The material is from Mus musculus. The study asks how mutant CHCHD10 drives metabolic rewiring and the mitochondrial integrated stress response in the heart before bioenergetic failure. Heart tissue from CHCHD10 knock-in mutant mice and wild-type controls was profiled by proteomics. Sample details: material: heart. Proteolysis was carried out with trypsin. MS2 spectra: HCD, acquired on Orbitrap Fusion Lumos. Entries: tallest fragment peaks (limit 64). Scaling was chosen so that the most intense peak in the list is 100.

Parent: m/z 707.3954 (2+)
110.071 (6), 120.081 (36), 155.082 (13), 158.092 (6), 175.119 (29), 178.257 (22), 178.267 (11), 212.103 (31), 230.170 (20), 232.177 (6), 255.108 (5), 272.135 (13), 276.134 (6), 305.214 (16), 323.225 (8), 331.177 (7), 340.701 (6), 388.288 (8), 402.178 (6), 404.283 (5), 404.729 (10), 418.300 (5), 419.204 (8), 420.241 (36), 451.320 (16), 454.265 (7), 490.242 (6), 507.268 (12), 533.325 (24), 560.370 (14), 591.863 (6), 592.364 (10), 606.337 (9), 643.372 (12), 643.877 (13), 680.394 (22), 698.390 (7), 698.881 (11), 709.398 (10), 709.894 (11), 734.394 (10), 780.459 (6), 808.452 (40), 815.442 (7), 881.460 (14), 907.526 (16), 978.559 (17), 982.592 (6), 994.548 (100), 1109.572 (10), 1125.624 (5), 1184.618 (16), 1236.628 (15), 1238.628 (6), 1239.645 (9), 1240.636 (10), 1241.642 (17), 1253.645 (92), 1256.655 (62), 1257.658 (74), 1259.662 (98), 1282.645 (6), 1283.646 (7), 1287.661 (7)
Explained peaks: 175.119 [y1], 507.268 [y4], 606.337 [y5], 734.394 [y6], 881.460 [y7], 994.548 [y8], 420.241 [b1], 533.325 [b2], 680.394 [b3], 808.452 [b4], 907.526 [b5], 978.559 [b6], 1125.624 [b7], 158.092 [y1-NH3], 272.135 [y2-NH3], 419.204 [y3-NH3], 490.242 [y4-NH3], 780.459 [a4], 698.390 [p-H2O++], 698.881 [p-NH3++], 120.081 [imm(F)], 305.214 [cleaved tag]
Proposed peptide: [TMTpro]-DLFQVAFNR
Posterior probability: 99%
Other possibilities: none close
Theoretical neutral mass: 1412.7737 Da
Precursor error: +1.8 ppm
Measured neutral mass: 1412.776 Da
Order taken from the database: none